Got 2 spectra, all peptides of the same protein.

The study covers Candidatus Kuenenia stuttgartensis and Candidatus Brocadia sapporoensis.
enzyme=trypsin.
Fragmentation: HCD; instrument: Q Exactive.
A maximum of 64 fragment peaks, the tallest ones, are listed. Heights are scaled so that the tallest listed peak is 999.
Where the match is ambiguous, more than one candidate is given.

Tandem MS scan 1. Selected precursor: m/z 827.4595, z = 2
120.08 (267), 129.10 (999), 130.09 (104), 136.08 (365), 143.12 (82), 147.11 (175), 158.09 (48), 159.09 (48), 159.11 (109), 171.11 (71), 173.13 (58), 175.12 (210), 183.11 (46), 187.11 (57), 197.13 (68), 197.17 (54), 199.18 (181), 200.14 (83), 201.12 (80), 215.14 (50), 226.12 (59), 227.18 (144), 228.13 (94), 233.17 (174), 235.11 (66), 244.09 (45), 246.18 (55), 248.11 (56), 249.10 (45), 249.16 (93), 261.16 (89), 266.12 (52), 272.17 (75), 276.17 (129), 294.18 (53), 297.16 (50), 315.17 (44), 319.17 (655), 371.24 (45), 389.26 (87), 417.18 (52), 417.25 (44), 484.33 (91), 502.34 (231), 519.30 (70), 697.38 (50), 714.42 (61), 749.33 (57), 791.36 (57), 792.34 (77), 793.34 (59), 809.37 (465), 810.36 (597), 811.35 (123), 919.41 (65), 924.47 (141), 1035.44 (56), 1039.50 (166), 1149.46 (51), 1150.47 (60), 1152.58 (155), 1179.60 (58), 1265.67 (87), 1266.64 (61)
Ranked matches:
1) IFKLIDGANYC[Carbamidomethyl]LVK | 99%
Explained peaks: y1 = 147.11 | y2 = 246.18 | y4 = 519.30 | y8 = 924.47 | y9 = 1039.50 | y10 = 1152.58 | y11 = 1265.67 | y12++ = 697.38 | b2 = 261.16 | b3 = 389.26 | b4 = 502.34 | y1-H2O = 129.10 | y1-NH3 = 130.09 | b3-H2O = 371.24 | b4-H2O = 484.33 | a2 = 233.17 | internal-DGA = 244.09 | imm(F) = 120.08 | imm(Y) = 136.08

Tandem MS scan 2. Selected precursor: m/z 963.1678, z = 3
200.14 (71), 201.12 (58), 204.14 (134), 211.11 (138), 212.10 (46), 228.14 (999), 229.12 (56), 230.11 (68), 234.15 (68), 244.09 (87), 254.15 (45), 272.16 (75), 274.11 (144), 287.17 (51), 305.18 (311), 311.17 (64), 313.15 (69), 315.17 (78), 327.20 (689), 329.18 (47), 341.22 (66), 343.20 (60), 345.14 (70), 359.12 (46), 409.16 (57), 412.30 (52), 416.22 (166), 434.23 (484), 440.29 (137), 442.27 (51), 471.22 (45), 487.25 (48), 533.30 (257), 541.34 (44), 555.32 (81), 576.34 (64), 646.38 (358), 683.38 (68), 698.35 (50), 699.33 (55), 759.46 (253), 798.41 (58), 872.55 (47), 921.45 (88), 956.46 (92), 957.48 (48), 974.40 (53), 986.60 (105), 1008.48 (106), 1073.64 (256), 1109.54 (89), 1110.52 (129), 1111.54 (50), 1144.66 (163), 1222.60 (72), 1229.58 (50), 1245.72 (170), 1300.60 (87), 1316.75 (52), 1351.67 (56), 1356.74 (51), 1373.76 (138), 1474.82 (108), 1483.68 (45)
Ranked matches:
1) VQVIDQDSATGDALTGATASNIILVETGK | 90%
Explained peaks: y2 = 204.14 | y3 = 305.18 | y4 = 434.23 | y5 = 533.30 | y6 = 646.38 | y7 = 759.46 | y8 = 872.55 | y9 = 986.60 | y10 = 1073.64 | y11 = 1144.66 | y12 = 1245.72 | y13 = 1316.75 | y14 = 1373.76 | y15 = 1474.82 | b2 = 228.14 | b3 = 327.20 | b4 = 440.29 | b5 = 555.32 | b6 = 683.38 | b7 = 798.41 | b9 = 956.46 | b12 = 1229.58 | b13 = 1300.60 | y3-H2O = 287.17 | y4-H2O = 416.22 | y14-NH3 = 1356.74 | b2-NH3 = 211.11 | a2 = 200.14 | a4 = 412.30 | internal-ID-CO = 201.12 | internal-ATG-H2O = 212.10 | internal-ID = 229.12 | internal-ATG = 230.11 | internal-DQ = 244.09 | internal-LTG-H2O = 254.15 | internal-LTG = 272.16 | internal-DSA = 274.11 | internal-SNI = 315.17 | internal-QVI = 341.22 | internal-ALTG = 343.20 | internal-ATGD = 345.14 | internal-DQD = 359.12

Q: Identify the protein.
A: S-layer protein (KsCSTR_09970, A0A6G7GLF5, Kuenenia stuttgartiensis).